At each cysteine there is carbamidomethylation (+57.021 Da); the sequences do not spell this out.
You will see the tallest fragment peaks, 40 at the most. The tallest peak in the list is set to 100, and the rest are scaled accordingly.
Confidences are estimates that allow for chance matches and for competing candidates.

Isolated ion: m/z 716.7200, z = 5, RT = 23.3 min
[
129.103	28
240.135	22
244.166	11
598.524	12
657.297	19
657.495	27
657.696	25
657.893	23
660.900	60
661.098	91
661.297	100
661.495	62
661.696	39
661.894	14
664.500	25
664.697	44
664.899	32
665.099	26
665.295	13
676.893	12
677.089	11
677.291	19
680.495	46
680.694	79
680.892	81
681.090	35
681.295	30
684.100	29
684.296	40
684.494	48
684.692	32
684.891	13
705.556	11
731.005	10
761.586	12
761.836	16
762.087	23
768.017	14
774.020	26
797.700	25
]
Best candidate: EQDKEISDDEAEEEKGEKEEEDKDDEEKPK 0.60
Assignments: y2+ = 244.166; y18+++ = 731.005; y19+++ = 774.020; y20+++ = 797.700; y28^5 = 665.295; y1-H2O+ = 129.103

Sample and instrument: The sample comes from Homo sapiens. The digest was prepared with trypsin. Fragmented using HCD.